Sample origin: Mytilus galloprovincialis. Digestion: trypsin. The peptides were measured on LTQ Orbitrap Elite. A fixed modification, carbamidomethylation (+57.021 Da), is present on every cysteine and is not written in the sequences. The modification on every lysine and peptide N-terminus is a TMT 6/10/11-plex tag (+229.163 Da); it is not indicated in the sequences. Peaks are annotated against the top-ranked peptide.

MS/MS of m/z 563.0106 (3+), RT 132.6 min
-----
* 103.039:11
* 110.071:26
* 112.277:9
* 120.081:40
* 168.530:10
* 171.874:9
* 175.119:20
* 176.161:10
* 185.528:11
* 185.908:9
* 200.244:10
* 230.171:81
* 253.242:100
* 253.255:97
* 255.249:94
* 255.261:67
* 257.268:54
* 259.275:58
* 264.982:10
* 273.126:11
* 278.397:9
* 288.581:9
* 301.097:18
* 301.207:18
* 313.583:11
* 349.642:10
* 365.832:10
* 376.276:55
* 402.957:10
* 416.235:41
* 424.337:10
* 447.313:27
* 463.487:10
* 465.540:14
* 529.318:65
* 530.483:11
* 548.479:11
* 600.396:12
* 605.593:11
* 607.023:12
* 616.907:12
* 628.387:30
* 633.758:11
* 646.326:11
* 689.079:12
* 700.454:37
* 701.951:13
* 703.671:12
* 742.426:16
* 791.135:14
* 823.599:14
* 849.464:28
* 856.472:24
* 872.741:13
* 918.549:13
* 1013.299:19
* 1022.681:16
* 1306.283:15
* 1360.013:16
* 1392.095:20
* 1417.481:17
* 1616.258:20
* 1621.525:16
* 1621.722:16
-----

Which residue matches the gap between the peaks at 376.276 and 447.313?
It works out to 71.037, which fits alanine (A) (residue mass 71.037).

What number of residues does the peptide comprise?
The peptide is 12 residues long.

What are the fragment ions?
tag ion 230.171
b3 529.318
y1 376.276
b2 416.235
y5-H2O 700.454
b4 628.387
y2 447.313
b6 856.472
b1 301.207
b5 742.426
a4 600.396

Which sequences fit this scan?
ADLVNNLGTIAK
Estimated confidence: 99%

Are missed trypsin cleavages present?
No.

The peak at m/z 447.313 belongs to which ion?
For m/z 447.313, the assignment is y2: the last 2 residues (AK), charge 1+.